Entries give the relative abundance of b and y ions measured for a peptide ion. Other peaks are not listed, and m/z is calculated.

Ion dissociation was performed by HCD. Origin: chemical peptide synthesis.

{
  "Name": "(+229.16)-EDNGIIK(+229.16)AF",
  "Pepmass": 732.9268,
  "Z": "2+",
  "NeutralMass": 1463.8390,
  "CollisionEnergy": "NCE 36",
  "ions": [[166.086, 3, "y1"], [359.213, 29, "b1"], [474.240, 100, "b2"], [588.283, 19, "b3"], [594.381, 45, "y3"], [614.869, 83, "b7(2+)"], [645.304, 29, "b4"], [650.387, 40, "b8(2+)"], [707.465, 35, "y4"], [758.388, 62, "b5"], [820.549, 7, "y5"], [871.472, 48, "b6"], [877.571, 17, "y6"], [991.614, 71, "y7"], [1106.641, 29, "y8"]]
}

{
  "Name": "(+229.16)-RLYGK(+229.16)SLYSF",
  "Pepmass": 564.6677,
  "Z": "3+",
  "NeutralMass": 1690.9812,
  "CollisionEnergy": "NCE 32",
  "ions": [[166.086, 88, "y1"], [193.639, 22, "b1(2+)"], [253.118, 100, "y2"], [386.271, 8, "b1"], [416.182, 11, "y3"], [538.853, 8, "b5(2+)"], [582.369, 29, "b6(2+)"], [638.911, 72, "b7(2+)"], [720.442, 66, "b8(2+)"], [763.958, 24, "b9(2+)"], [1030.577, 10, "y7"]]
}

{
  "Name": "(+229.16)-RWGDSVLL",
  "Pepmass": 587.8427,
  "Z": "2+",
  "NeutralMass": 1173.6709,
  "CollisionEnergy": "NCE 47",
  "ions": [[132.102, 6, "y1"], [245.186, 4, "y2"], [344.254, 11, "y3"], [372.703, 100, "b4(2+)"], [386.271, 7, "b1"], [416.219, 22, "b5(2+)"], [465.753, 3, "b6(2+)"], [629.372, 3, "b3"], [744.399, 27, "b4"], [831.431, 9, "b5"], [930.500, 1, "b6"]]
}

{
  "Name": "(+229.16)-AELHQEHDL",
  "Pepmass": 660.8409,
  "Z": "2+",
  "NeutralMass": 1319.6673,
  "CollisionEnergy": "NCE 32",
  "ions": [[247.129, 1, "y2"], [301.207, 2, "b1"], [340.700, 3, "b4(2+)"], [384.188, 36, "y3"], [404.729, 11, "b5(2+)"], [430.250, 10, "b2"], [469.251, 29, "b6(2+)"], [513.230, 9, "y4"], [537.780, 44, "b7(2+)"], [543.334, 15, "b3"], [595.294, 100, "b8(2+)"], [641.289, 6, "y5"], [680.393, 25, "b4"], [778.348, 3, "y6"], [808.451, 21, "b5"], [891.432, 2, "y7"], [937.494, 34, "b6"], [1020.474, 2, "y8"]]
}

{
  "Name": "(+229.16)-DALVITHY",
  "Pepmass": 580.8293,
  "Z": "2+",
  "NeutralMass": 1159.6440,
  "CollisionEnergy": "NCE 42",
  "ions": [[319.140, 17, "y2"], [345.197, 13, "b1"], [416.234, 38, "b2"], [420.188, 3, "y3"], [529.318, 100, "b3"], [628.387, 87, "b4"], [741.471, 20, "b5"], [842.518, 4, "b6"]]
}

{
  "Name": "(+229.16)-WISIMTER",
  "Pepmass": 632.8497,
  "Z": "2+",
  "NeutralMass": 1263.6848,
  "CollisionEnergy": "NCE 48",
  "ions": [[175.119, 100, "y1"], [304.162, 9, "y2"], [405.209, 7, "y3"], [416.250, 52, "b1"], [529.334, 39, "b2"], [536.250, 12, "y4"], [616.366, 70, "b3"], [729.450, 18, "b4"], [736.366, 9, "y6"], [849.450, 6, "y7"]]
}

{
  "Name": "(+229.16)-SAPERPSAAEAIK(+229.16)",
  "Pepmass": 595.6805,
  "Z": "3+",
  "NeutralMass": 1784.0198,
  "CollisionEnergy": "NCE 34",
  "ions": [[317.202, 27, "b1"], [376.276, 100, "y1"], [385.722, 100, "b5(2+)"], [388.239, 50, "b2"], [489.360, 29, "y2"], [508.303, 12, "y8(2+)"], [513.282, 6, "b8(2+)"], [548.801, 10, "b9(2+)"], [560.397, 64, "y3"], [613.322, 53, "b10(2+)"], [614.335, 41, "b4"], [648.841, 31, "b11(2+)"], [689.440, 34, "y4"], [699.401, 35, "y11(2+)"], [705.383, 27, "b12(2+)"], [734.920, 34, "y12(2+)"], [760.477, 19, "y5"], [831.514, 9, "y6"], [1015.599, 43, "y8"]]
}

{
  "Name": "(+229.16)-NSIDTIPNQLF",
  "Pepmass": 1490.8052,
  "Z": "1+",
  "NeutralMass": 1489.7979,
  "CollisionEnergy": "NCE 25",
  "ions": [[344.213, 2, "b1"], [431.245, 2, "b2"], [544.329, 5, "b3"], [618.325, 9, "y5"], [659.356, 20, "b4"], [731.409, 2, "y6"], [760.404, 25, "b5"], [873.488, 100, "b6"], [970.541, 1, "b7"], [1084.584, 3, "b8"], [1212.642, 8, "b9"], [1325.726, 9, "b10"]]
}

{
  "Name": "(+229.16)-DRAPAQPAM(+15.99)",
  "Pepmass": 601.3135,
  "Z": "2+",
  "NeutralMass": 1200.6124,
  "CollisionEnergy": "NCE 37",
  "ions": [[166.053, 30, "y1"], [237.090, 21, "y2"], [334.143, 39, "y3"], [335.198, 3, "b4(2+)"], [345.197, 8, "b1"], [370.716, 16, "b5(2+)"], [434.746, 94, "b6(2+)"], [483.272, 66, "b7(2+)"], [501.298, 12, "b2"], [518.790, 57, "b8(2+)"], [572.335, 8, "b3"], [630.292, 1, "y6"], [669.388, 2, "b4"], [701.329, 2, "y7"], [740.425, 26, "b5"], [857.430, 2, "y8"], [868.484, 100, "b6"], [1036.574, 4, "b8"]]
}

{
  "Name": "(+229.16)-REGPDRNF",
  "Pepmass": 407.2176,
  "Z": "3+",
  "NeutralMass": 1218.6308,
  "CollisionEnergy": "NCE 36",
  "ions": [[166.086, 14, "y1"], [193.639, 21, "b1(2+)"], [258.161, 11, "b2(2+)"], [286.671, 21, "b3(2+)"], [324.659, 6, "y5(2+)"], [335.198, 5, "b4(2+)"], [392.711, 100, "b5(2+)"], [436.230, 28, "y3"], [470.762, 9, "b6(2+)"], [551.257, 30, "y4"], [572.335, 4, "b3"], [648.310, 25, "y5"], [705.331, 22, "y6"], [784.415, 10, "b5"], [834.374, 8, "y7"]]
}

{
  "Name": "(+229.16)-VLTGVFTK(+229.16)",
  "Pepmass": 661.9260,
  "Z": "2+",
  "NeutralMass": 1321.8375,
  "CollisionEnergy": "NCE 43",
  "ions": [[329.239, 100, "b1"], [376.276, 44, "y1"], [442.323, 47, "b2"], [477.323, 30, "y2"], [543.370, 22, "b3"], [600.392, 47, "b4"], [624.392, 28, "y3"], [699.460, 38, "b5"], [723.460, 5, "y4"], [780.482, 14, "y5"], [846.529, 14, "b6"], [881.529, 12, "y6"], [947.576, 4, "b7"], [994.613, 13, "y7"]]
}

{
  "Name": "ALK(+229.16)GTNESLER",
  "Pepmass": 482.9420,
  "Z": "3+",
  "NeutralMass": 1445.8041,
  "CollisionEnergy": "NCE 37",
  "ions": [[175.119, 100, "y1"], [185.128, 13, "b2"], [304.162, 11, "y2"], [417.246, 23, "y3"], [504.278, 66, "y4"], [542.386, 22, "b3"], [599.408, 13, "b4"], [631.849, 93, "y9(2+)"], [633.320, 49, "y5"], [636.854, 11, "b10(2+)"], [747.363, 82, "y6"], [848.411, 17, "y7"], [905.432, 32, "y8"]]
}

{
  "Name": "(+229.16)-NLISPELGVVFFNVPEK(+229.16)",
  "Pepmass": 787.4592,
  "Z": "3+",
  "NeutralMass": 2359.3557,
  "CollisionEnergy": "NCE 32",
  "ions": [[301.689, 6, "y3(2+)"], [376.276, 15, "y1"], [457.297, 2, "b2"], [505.318, 4, "y2"], [570.381, 11, "b3"], [602.371, 100, "y3"], [657.413, 14, "b4"], [701.440, 8, "y4"], [815.482, 13, "y5"], [883.509, 12, "b6"], [962.551, 9, "y6"], [996.593, 7, "b7"], [1053.614, 23, "b8"], [1109.619, 8, "y7"], [1152.683, 18, "b9"], [1208.688, 2, "y8"], [1251.751, 13, "b10"], [1398.819, 3, "b11"]]
}